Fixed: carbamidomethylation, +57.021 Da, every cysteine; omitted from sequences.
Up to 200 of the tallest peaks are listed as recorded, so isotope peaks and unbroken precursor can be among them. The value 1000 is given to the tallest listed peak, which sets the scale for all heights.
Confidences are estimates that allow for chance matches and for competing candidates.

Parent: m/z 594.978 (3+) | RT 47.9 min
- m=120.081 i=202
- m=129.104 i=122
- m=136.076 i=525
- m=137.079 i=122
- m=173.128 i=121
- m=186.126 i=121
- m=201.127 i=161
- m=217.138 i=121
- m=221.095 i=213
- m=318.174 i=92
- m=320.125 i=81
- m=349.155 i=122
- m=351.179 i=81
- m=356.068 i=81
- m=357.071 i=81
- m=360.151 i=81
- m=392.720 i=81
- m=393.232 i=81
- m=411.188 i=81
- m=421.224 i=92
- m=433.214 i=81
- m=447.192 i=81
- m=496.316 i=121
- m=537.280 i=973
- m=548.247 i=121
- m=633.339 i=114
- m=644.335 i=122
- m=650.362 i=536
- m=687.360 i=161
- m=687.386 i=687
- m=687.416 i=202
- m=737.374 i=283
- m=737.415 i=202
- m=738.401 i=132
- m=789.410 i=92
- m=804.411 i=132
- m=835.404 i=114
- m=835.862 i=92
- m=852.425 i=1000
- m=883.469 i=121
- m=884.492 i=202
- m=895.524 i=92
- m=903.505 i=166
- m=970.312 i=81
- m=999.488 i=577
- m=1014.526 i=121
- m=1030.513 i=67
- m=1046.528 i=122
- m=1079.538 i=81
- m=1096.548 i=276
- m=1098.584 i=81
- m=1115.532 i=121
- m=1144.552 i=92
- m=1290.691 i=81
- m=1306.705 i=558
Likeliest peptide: YGQKPLPFDSLNTFR
ID confidence: 99%
Alternatives: none in contention
Formula: C83H123N21O23; Calculated monoisotopic mass: 1781.9101 Da; Matched intensity: 61%; Cleavages seen: 9 of 14; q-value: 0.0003; Organism: Pan troglodytes
Assignments:
ion	m/z
imm F	120.08
imm Y	136.08
imm Y isotope	137.08
b(2)	221.10
b(3)	349.16
b(7)^2	392.72
int. PFDS	447.19
y(4)	537.28
y(5)-17	633.34
y(5)	650.36
b(6)	687.39
y(7)-17	835.40
y(7)	852.43
y(8)	999.49
b(9)	1046.53
y(9)-17	1079.54
y(9)	1096.55
b(10)-18	1115.53
y(11)	1306.71

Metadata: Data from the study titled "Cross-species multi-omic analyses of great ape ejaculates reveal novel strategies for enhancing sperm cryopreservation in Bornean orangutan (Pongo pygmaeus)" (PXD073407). The study's record names Pan troglodytes and Pongo pygmaeus. Proteins were subjected to digestion with trypsin. The instrument in this experiment was Orbitrap Fusion.